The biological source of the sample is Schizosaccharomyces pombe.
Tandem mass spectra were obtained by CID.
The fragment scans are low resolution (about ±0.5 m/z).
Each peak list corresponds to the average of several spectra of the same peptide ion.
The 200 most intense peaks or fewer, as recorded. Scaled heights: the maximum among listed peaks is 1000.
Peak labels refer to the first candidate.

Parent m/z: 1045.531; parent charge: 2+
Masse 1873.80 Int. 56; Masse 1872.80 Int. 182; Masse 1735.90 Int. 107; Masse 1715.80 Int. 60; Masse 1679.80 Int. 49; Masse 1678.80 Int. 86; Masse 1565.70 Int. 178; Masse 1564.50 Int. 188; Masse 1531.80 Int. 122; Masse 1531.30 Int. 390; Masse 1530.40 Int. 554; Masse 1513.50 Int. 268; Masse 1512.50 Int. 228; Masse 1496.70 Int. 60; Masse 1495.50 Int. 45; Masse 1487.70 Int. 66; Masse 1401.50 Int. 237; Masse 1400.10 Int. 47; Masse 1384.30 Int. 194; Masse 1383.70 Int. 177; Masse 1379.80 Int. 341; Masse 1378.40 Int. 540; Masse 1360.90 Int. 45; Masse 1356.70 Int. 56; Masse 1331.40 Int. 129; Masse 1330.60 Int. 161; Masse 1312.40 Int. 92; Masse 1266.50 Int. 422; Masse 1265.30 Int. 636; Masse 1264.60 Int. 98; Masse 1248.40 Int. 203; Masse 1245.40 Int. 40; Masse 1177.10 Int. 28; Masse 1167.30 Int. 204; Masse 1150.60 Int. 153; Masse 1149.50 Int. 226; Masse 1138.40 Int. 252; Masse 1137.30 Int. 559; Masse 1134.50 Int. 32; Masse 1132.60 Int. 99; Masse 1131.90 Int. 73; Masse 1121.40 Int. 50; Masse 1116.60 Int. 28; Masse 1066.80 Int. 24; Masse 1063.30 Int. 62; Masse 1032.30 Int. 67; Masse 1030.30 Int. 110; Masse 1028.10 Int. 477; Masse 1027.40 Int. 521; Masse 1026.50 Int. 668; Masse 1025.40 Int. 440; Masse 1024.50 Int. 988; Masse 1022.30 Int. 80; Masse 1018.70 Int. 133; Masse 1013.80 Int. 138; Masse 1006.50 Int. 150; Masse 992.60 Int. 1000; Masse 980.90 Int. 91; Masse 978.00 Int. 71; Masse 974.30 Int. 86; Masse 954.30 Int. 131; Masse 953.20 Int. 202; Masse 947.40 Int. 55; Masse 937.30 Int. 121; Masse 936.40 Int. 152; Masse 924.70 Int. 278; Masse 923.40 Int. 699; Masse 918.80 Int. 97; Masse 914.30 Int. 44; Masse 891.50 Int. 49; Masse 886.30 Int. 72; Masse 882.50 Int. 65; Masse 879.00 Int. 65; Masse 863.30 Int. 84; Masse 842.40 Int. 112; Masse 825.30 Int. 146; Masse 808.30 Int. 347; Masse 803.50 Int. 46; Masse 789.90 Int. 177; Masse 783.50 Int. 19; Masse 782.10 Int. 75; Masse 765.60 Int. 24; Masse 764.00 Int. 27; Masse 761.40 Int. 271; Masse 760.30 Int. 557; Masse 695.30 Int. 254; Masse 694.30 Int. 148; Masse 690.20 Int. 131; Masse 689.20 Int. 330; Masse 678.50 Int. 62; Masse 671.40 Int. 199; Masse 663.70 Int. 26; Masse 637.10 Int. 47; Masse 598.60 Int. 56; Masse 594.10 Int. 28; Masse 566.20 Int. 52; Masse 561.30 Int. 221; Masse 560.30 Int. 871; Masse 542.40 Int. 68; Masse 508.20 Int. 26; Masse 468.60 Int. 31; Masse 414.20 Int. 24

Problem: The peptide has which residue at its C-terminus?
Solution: That is lysine (K).

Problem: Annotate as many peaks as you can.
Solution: 560.30 is y6; 689.20 is y7; 760.30 is y8; 923.40 is y9; 1024.50 is y10; 1137.30 is y11; 1265.30 is y12; 1378.40 is y13; 1564.50 is y14; 1678.80 is y15; 1735.90 is y16; 825.30 is b8; 953.20 is b9; 1167.30 is b11; 1330.60 is b12; 1401.50 is b13; 1530.40 is b14; 1872.80 is b18; 1248.40 is y12-NH3; 508.20 is b6-H2O; 694.30 is b7-H2O; 695.30 is b7-NH3; 808.30 is b8-NH3; 936.40 is b9-NH3; 1149.50 is b11-H2O; 1312.40 is b12-H2O; 1512.50 is b14-H2O; 1513.50 is b14-NH3; 561.30 is y6 iso1; 690.20 is y7 iso1; 761.40 is y8 iso1; 954.30 is b9 iso1; 1025.40 is y10 iso1; 1138.40 is y11 iso1; 1150.60 is b11-H2O iso1; 1266.50 is y12 iso1; 1331.40 is b12 iso1; 1531.30 is b14 iso1; 1565.70 is y14 iso1; 1679.80 is y15 iso1; 1873.80 is b18 iso1

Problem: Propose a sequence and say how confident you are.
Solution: GPISGNWLQLTYAEPSSAAK - almost certain, 99%

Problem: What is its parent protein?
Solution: Nucleoporin nup40 (nup40, O13838), residues 213 to 232.

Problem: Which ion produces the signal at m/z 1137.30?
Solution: It is y11 at m/z 1137.30: the last 11 residues (LTYAEPSSAAK), charge 1+.